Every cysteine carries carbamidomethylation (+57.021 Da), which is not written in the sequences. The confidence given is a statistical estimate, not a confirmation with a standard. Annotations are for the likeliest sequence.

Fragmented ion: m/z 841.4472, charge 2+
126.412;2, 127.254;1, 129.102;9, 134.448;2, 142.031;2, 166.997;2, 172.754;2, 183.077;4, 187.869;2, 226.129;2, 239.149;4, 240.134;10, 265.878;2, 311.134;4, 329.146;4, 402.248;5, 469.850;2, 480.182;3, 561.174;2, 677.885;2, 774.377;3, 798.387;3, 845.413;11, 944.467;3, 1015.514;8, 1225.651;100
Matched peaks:
mz,ion
402.248,y3 +NRL
774.377,y7
845.413,y8 +A
944.467,y9 +V
1015.514,y10 +A
1225.651,y12 +PI
329.146,b3 +EAQ
183.077,b2-H2O
311.134,b3-H2O
Best candidate: EAQKPIAVAGAEDNRL
Estimated confidence: probable, 90%
PTMs: none
Protein match: alpha-1,2-Mannosidase (LOC113500731, A0A7E5W9V0)
Protein's organism: Trichoplusia ni
Measured neutral mass: 1680.880 Da
Order not fixed by the main ion series: E1-Q3, P5-I6, G10-D13, N14-L16

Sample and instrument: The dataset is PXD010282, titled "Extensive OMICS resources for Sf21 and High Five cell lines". Organisms in this study: Spodoptera frugiperda and Trichoplusia ni. Sample details: strain: High Five; material: cells; extract: tryptic peptides, high pH reversed-phase prefractionated; method: MaxQuant Andromeda peak list, HCD FTMS. The proteins were cleaved with trypsin. Charge deconvolution was applied to those fragments whose charge was readable.